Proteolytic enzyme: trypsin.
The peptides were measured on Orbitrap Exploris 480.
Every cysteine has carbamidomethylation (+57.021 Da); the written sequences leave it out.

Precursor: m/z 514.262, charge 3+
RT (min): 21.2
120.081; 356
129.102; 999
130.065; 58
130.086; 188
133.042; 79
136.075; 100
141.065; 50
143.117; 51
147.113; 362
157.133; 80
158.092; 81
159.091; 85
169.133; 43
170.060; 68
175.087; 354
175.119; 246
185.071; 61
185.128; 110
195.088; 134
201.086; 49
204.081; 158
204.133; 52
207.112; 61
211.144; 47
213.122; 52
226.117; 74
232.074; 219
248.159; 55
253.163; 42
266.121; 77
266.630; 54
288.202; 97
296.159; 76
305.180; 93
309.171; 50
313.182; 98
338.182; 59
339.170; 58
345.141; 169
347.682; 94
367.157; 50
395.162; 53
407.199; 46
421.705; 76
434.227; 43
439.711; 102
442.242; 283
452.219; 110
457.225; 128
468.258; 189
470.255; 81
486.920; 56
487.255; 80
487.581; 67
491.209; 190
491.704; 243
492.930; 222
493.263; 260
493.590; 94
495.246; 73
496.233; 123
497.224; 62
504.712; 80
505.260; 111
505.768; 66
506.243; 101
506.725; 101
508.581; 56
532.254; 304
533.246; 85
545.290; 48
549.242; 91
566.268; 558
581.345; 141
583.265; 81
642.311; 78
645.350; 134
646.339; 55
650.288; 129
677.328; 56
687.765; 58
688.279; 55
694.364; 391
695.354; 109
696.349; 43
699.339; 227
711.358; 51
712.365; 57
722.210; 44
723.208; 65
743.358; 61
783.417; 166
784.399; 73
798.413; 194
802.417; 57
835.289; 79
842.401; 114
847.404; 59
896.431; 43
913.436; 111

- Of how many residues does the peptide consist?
  Residue count: 11.

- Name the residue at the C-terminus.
  Residue: arginine (R).

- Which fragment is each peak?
  y1 (175.119), y2 (338.182), y3 (452.219), y4 (566.268), y5 (694.364), y5(2+) (347.682), y6 (896.431), y7(2+) (505.260), b4 (532.254), b4(2+) (266.630), b5 (645.350), b6 (847.404), y1-NH3 (158.092), y4-NH3 (549.242), y5-NH3 (677.328), y5-NH3(2+) (339.170), b2-NH3 (253.163), b4-CH4SO (468.258), b6-CH4SO (783.417), parent-CH4SO(3+) (492.930), parent-NH3(3+) (508.581), Y immonium (136.075), W immonium (159.091), parent-CH4SO(3+) iso1 (493.263)

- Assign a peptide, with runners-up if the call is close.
  1) LRM(+15.99)DLW(+15.99)KNNYR (0.90)

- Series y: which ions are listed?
  y1, y2, y3, y4, y5, y6 and y7.

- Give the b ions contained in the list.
  b4, b5 and b6.

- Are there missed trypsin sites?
  Missed cleavages: 2; C-terminal to R2 and K7.

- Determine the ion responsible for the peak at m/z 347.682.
  At m/z 347.682: y5(2+), corresponding to the last 5 residues (KNNYR), charge 2+.